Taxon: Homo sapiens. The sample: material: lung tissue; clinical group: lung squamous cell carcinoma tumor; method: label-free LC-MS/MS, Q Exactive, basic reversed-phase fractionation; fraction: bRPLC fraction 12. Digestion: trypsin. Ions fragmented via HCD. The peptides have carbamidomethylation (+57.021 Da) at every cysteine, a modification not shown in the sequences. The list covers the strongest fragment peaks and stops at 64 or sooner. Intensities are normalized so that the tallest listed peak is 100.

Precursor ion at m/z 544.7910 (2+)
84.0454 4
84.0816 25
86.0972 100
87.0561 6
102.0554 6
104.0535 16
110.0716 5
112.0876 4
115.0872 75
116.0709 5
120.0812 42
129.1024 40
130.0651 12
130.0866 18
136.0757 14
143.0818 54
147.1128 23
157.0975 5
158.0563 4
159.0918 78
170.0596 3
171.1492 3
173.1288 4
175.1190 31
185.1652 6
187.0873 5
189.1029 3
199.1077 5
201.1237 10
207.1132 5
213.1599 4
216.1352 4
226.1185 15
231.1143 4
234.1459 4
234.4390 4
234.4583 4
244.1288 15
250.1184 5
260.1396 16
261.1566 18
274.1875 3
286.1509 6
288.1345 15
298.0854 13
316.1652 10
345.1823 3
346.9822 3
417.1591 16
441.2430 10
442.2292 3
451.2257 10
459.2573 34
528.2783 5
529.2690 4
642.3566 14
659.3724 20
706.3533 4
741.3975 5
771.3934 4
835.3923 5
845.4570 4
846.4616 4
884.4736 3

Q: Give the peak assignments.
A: 147.11 y1; 261.16 y2; 459.26 y4; 659.37 y6; 845.46 y7; 143.08 b1; 244.13 b2; 129.10 y1-H2O; 130.09 y1-NH3; 345.18 y3-NH3; 441.24 y4-H2O; 442.23 y4-NH3; 528.28 y5-H2O; 529.27 y5-NH3; 226.12 b2-H2O; 115.09 a1; 216.14 a2; 173.13 int. LS-CO; 199.11 int. PT; 201.12 int. LS; 260.14 int. TW-CO; 288.13 int. TW; 84.08 Imm-K-NH3; 86.10 Imm-L/I; 87.06 Imm-N; 159.09 Imm-W

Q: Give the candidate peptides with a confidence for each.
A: (carb)-VTWLSPTNK 99%

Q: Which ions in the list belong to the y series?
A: y1, y2, y4, y6 and y7.

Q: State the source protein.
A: Matrix-remodeling-associated protein 5 (MXRA5, Q9NR99), residues 2378 to 2386.